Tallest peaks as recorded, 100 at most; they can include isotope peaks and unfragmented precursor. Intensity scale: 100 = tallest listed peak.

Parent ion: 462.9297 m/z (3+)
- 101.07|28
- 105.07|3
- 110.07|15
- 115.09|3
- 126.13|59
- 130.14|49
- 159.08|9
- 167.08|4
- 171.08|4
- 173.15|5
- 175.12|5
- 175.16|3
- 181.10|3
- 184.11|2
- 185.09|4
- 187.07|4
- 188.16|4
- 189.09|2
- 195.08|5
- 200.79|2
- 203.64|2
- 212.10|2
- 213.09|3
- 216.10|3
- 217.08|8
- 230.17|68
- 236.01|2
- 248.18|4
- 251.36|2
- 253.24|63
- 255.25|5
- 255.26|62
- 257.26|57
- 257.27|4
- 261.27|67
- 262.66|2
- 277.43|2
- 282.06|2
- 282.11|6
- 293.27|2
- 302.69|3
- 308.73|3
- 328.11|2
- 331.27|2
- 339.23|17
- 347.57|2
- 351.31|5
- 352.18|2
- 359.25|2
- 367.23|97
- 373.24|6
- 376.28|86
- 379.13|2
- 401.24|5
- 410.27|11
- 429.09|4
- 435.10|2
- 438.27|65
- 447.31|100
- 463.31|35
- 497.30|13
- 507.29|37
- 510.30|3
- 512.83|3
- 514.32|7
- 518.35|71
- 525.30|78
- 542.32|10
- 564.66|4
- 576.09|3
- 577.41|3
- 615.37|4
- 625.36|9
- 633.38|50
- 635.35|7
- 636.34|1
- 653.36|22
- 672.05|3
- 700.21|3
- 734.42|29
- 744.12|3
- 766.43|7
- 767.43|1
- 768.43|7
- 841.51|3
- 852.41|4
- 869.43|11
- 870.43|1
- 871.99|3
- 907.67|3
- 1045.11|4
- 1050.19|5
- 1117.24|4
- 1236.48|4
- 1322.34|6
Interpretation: (tmt)-HASQTDAAK(tmt)
Estimated confidence: firm
Modifications: a TMT 6/10/11-plex tag on the N-terminus and a TMT 6/10/11-plex tag on K9; Calculated monoisotopic mass: 1385.7669 Da; Mass error: +0.3 ppm; Intensity explained: 66%; Bonds covered: 8 of 8; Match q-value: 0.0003; Protein match: Cortactin (MGAL_10B060792, A0A8B6BP95); Location: 209-217; Neutral mass: 1385.767 Da
Annotated peaks: y1 376.28, y2 447.31, y3 518.35, y4 633.38, y5 734.42, b1 367.23, b2 438.27, b3 525.30, b4 653.36, b6 869.43, y1-17 359.25, y4-18 615.37, b3-18 507.29, b4-18 635.35, b6-17 852.41, a1 339.23, a2 410.27, a3 497.30, a4 625.36, internal AS 159.08, internal DA 187.07, internal TD-28 189.09, internal SQ 216.10, internal TD 217.08, immonium Q 101.07, immonium H 110.07, tag ion 230.17, reporter ion 126.13, reporter ion 130.14, b4-18 13C 636.34, b6 13C 870.43

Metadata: The sample was taken from Mytilus galloprovincialis. Conditions of this sample: run type: fraction series; material: gills; mixed conditions: control, solvent control (acetone) and TDCPP 10 µg/L at 7 and 28 days; extract: high pH reversed-phase peptide fraction; fraction: fraction 5. The peptides result from digestion with trypsin. Mass spectrometer: LTQ Orbitrap Elite.